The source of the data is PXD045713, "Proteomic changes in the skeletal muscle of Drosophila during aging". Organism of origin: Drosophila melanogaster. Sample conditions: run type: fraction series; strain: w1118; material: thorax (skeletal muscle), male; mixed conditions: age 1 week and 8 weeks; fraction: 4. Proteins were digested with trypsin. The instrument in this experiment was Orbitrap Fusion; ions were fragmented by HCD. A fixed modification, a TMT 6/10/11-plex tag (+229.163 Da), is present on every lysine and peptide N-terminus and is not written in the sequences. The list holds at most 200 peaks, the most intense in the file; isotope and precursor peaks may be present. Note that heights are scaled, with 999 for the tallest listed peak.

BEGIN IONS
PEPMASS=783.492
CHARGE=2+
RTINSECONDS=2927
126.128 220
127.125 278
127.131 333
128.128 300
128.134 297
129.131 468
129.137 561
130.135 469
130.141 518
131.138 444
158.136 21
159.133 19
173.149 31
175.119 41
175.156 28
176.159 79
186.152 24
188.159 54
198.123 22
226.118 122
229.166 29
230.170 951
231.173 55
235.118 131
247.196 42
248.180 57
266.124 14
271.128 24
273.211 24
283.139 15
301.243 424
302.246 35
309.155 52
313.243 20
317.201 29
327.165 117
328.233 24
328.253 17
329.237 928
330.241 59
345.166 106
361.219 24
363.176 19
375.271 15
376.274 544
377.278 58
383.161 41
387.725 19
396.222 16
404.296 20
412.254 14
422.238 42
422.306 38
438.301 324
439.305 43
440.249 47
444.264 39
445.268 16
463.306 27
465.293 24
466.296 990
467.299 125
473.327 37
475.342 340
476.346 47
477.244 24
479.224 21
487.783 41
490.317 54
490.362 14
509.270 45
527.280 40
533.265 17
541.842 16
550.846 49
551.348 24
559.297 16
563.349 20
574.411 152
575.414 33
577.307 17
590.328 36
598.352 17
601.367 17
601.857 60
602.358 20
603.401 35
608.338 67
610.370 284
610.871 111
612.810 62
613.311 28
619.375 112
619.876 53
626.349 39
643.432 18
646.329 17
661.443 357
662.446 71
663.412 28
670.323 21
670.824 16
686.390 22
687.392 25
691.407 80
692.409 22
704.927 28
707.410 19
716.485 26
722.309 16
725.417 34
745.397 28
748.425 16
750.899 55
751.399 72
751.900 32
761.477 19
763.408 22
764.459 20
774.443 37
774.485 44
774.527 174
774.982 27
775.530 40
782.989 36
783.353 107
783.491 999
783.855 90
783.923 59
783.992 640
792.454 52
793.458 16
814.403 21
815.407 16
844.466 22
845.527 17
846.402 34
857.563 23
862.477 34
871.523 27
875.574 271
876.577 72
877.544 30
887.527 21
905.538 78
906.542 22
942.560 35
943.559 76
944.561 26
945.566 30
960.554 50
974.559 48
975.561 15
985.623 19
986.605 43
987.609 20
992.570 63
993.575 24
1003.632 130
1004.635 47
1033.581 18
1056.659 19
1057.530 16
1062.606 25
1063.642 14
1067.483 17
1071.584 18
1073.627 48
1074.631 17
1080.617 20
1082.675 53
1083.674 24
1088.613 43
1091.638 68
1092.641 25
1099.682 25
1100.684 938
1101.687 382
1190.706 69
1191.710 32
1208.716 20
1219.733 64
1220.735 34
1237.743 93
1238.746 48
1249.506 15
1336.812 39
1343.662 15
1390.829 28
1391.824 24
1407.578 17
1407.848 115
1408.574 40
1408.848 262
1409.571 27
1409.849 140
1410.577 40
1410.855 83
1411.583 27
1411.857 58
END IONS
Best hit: VHPQTLSVVK (0.99)
Modified residues: only the fixed ones | Explained intensity: 80% | Backbone bonds with an ion: 9 of 9 | Protein match: Glycine cleavage system P protein (Gldc, Q9VH09) | Residues: 199-208 | Protein's organism: Drosophila melanogaster | Precursor neutral mass: 1564.969 Da
Assigned peaks:
126.128	reporter ion
127.125	reporter ion
127.131	reporter ion
128.128	reporter ion
128.134	reporter ion
129.131	reporter ion
129.137	reporter ion
130.135	reporter ion
130.141	reporter ion
131.138	reporter ion
198.123	int. PQ-CO
226.118	int. PQ
230.170	intact tag
231.173	intact tag isotope
235.118	int. HP
301.243	a1
302.246	a1 isotope
309.155	int. PQT-H2O
327.165	int. PQT
329.237	b1
330.241	b1 isotope
363.176	int. HPQ
376.274	y1
377.278	y1 isotope
387.725	b5-H2O++
438.301	a2
439.305	a2 isotope
440.249	int. PQTL
444.264	b6-H2O++
466.296	b2
467.299	b2 isotope
475.342	y2
476.346	y2 isotope
487.783	b7-H2O++
527.280	int. PQTLS
541.842	y8-H2O++
550.846	y8++
551.348	y8++ isotope
563.349	b3
574.411	y3
575.414	y3 isotope
610.370	y9-H2O++
610.871	y9-H2O++ isotope
619.375	y9++
619.876	y9++ isotope
626.349	int. PQTLSV
643.432	y4-H2O
661.443	y4
662.446	y4 isotope
663.412	a4
691.407	b4
692.409	b4 isotope
764.459	a5
774.443	b5-H2O
774.485	parent-H2O++
774.527	y5
774.982	parent-H2O++ isotope
775.530	y5 isotope
783.491	parent++
783.992	parent++ isotope
792.454	b5
793.458	b5 isotope
857.563	y6-H2O
875.574	y6
876.577	y6 isotope
877.544	a6
887.527	b6-H2O
905.538	b6
906.542	b6 isotope
974.559	b7-H2O
975.561	b7-H2O isotope
985.623	y7-H2O
986.605	y7-NH3
987.609	y7-NH3 isotope
992.570	b7
993.575	b7 isotope
1003.632	y7
1004.635	y7 isotope
1063.642	a8
1073.627	b8-H2O
1074.631	b8-H2O isotope
1082.675	y8-H2O
1083.674	y8-H2O isotope
1091.638	b8
1092.641	b8 isotope
1100.684	y8
1101.687	y8 isotope
1190.706	b9
1191.710	b9 isotope
1219.733	y9-H2O
1220.735	y9-H2O isotope
1237.743	y9
1238.746	y9 isotope